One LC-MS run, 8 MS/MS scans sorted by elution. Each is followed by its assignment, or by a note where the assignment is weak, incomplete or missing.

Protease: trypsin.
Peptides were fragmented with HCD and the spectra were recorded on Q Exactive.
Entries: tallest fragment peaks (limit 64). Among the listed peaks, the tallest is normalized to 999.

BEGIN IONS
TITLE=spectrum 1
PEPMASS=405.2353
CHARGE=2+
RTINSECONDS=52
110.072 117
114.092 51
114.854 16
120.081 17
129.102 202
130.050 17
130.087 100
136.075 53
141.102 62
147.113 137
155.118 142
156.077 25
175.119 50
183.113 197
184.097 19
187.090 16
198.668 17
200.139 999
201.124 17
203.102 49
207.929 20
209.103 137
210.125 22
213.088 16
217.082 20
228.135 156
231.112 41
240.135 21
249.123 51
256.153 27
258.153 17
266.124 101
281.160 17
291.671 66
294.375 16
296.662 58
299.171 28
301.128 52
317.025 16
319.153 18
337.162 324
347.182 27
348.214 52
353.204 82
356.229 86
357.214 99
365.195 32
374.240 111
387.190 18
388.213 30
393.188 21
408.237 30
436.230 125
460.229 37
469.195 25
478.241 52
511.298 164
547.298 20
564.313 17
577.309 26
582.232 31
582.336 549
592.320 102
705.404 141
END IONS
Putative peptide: NIAHQVK
Match probability: 70%
Ion assignments: 147.113 (y(1)); 374.240 (y(3)); 511.298 (y(4)); 256.153 (y(4)++); 582.336 (y(5)); 291.671 (y(5)++); 348.214 (y(6)++); 228.135 (b(2)); 299.171 (b(3)); 436.230 (b(4)); 129.102 (y(1)-H2O); 130.087 (y(1)-NH3); 356.229 (y(3)-H2O); 357.214 (y(3)-NH3); 210.125 (b(2)-H2O); 281.160 (b(3)-H2O); 200.139 (a(2)); 408.237 (a(4)); 209.103 (internal AH); 266.124 (internal HQ); 337.162 (internal AHQ); 365.195 (internal HQV); 110.072 (imm(H))

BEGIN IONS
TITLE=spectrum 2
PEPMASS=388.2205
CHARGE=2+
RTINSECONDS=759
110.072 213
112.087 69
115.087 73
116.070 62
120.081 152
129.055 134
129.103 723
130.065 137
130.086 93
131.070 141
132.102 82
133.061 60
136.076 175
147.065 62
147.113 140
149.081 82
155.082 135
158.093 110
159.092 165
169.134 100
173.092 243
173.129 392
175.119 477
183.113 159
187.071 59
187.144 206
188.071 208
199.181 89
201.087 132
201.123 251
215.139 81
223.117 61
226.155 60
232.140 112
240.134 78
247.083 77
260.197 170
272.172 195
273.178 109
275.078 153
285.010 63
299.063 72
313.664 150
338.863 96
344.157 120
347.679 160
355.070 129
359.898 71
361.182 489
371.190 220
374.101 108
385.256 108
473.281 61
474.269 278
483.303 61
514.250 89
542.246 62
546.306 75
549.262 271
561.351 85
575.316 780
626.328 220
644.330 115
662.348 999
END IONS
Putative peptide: ISTIGER
Match probability: 90%
Ion assignments: 175.119 (y(1)); 361.182 (y(3)); 474.269 (y(4)); 575.316 (y(5)); 662.348 (y(6)); 201.123 (b(2)); 158.093 (y(1)-NH3); 344.157 (y(3)-NH3); 644.330 (y(6)-H2O); 183.113 (b(2)-H2O); 173.129 (a(2)); 112.087 (imm(R-NH3))

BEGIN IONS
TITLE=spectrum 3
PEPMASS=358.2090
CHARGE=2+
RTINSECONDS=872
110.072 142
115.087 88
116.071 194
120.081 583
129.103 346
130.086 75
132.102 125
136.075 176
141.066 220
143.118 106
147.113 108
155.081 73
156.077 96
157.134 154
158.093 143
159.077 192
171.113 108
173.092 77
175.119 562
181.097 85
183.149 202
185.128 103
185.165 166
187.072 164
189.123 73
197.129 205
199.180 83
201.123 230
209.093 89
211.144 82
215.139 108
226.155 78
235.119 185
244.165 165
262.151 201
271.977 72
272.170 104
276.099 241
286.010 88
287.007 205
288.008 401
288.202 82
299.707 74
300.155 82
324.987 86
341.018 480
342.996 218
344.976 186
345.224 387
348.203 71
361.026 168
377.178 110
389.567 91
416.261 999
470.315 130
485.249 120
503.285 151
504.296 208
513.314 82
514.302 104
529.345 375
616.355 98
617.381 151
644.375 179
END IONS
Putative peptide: ADIAAVR
Match probability: 75%
Ion assignments: 175.119 (y(1)); 345.224 (y(3)); 416.261 (y(4)); 529.345 (y(5)); 644.375 (y(6)); 187.072 (b(2)); 300.155 (b(3)); 158.093 (y(1)-NH3); 159.077 (a(2))

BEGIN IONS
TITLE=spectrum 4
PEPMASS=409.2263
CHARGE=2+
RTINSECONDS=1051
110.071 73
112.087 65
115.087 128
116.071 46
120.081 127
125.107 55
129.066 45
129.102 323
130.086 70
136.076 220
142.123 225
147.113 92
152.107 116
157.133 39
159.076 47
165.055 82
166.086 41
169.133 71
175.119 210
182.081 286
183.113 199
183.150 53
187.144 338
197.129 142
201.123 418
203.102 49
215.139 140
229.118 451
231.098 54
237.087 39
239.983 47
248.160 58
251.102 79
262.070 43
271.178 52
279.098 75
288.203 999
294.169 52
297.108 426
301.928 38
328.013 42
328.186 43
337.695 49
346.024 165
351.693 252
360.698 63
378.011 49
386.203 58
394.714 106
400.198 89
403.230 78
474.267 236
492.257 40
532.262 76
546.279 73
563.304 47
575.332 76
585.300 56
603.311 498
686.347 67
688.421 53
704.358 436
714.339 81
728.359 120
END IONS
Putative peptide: LTEADLR
Match probability: 80%
Other possibilities: LTEADIR, 20%
Ion assignments (first sequence): 175.119 (y(1)); 288.203 (y(2)); 403.230 (y(3)); 474.267 (y(4)); 603.311 (y(5)); 704.358 (y(6)); 215.139 (b(2)); 271.178 (y(2)-NH3); 386.203 (y(3)-NH3); 585.300 (y(5)-H2O); 686.347 (y(6)-H2O); 197.129 (b(2)-H2O); 187.144 (a(2)); 112.087 (imm(R-NH3))

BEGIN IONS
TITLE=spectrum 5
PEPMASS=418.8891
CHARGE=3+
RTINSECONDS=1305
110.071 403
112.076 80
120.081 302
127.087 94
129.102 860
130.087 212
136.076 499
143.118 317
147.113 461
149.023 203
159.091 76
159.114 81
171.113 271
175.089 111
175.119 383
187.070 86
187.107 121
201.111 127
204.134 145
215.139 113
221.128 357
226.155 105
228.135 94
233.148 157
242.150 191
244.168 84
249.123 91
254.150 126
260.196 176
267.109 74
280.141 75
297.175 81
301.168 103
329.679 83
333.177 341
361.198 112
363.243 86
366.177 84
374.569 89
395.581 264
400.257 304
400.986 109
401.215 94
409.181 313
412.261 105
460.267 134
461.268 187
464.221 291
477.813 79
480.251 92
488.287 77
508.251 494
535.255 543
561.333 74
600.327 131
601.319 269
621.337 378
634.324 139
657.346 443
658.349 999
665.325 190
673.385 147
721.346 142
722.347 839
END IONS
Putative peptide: AAHEVLVAMGEK
Match probability: 99%
Ion assignments: 147.113 (y(1)); 333.177 (y(3)); 464.221 (y(4)); 535.255 (y(5)); 634.324 (y(6)); 280.141 (b(3)); 409.181 (b(4)); 508.251 (b(5)); 621.337 (b(6)); 129.102 (y(1)-H2O); 130.087 (y(1)-NH3); 366.177 (internal HEV); 110.071 (imm(H))

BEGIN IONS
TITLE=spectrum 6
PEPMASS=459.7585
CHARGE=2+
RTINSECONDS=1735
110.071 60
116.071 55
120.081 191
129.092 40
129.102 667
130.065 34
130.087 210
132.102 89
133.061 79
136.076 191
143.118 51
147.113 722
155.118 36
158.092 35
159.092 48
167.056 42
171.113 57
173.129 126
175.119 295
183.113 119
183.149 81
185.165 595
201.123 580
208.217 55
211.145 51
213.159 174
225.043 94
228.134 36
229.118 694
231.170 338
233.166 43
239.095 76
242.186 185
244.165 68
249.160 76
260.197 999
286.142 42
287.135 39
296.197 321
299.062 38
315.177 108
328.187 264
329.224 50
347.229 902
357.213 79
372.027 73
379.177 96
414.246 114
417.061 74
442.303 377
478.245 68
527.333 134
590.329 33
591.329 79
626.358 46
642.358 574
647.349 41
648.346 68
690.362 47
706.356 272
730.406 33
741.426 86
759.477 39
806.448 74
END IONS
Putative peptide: LVDLVGM(ox)R
Match probability: 80%
Ion assignments: 175.119 (y(1)); 379.177 (y(3)); 478.245 (y(4)); 591.329 (y(5)); 706.356 (y(6)); 213.159 (b(2)); 328.187 (b(3)); 158.092 (y(1)-NH3); 315.177 (y(3)-CH4SO); 414.246 (y(4)-CH4SO); 527.333 (y(5)-CH4SO); 642.358 (y(6)-CH4SO); 741.426 (y(7)-CH4SO); 185.165 (a(2))

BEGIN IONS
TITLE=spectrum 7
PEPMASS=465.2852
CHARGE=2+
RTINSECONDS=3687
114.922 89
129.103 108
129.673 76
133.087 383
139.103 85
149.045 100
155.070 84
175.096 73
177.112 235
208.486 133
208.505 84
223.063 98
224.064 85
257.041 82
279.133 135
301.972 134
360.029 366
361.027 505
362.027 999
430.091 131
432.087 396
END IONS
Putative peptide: unassigned

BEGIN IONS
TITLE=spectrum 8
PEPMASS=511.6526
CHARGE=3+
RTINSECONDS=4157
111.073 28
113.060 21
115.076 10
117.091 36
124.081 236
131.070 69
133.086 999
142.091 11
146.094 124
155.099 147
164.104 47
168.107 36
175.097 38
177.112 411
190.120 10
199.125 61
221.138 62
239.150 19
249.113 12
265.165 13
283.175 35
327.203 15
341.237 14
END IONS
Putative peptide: no peptide assigned